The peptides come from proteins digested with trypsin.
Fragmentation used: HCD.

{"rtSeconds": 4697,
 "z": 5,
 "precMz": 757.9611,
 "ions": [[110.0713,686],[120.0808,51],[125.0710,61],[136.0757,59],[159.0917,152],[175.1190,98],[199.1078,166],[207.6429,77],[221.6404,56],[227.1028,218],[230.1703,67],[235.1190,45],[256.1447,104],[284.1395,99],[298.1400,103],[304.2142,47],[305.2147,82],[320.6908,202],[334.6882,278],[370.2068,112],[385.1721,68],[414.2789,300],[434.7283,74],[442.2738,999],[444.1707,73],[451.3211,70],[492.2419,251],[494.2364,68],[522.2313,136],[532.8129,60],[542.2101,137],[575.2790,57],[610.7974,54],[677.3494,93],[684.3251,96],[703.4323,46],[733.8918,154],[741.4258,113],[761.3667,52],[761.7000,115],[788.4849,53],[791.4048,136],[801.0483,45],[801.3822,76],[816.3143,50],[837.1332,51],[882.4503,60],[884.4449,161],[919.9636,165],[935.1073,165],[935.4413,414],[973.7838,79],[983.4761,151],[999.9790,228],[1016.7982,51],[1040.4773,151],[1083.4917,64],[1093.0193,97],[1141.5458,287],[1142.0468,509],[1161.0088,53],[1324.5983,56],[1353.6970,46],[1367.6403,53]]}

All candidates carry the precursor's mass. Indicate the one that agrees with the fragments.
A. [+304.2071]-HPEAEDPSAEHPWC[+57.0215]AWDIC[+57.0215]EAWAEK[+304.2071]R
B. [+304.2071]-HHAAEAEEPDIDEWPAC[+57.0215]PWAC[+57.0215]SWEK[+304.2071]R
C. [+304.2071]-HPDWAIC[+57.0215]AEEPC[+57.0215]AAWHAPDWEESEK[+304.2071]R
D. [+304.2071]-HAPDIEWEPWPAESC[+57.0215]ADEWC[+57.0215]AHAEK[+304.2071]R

A

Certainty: high
What each peak is: H immonium (110.0713) | W immonium (159.0917) | y1 (175.1190) | PE-CO internal (199.1078) | b1++ (221.6404) | PE internal (227.1028) | HP internal (235.1190) | PW-CO internal (256.1447) | PW internal (284.1395) | PEA internal (298.1400) | y2++ (304.2142) | whole tag (305.2147) | b3++ (334.6882) | b4++ (370.2068) | PSAE internal (385.1721) | a1 (414.2789) | b5++ (434.7283) | b1 (442.2738) | PWC[+57.0215] internal (444.1707) | b6++ (492.2419) | PSAEH internal (522.2313) | y6++ (532.8129) | PEAED internal (542.2101) | b8-H2O++ (575.2790) | b9-H2O++ (610.7974) | y8++ (677.3494) | b10++ (684.3251) | y9++ (733.8918) | y15+++ (761.3667) | y15+++ isotope (761.7000) | y10++ (791.4048) | b12++ (801.3822) | PWC[+57.0215]AWD internal (816.3143) | y11++ (884.4449) | y12++ (919.9636) | y20+++ (935.1073) | y20+++ isotope (935.4413) | b6 (983.4761) | y13++ (999.9790) | y14++ (1093.0193) | y15++ (1141.5458) | y15++ isotope (1142.0468) | y8 (1353.6970) | b10 (1367.6403)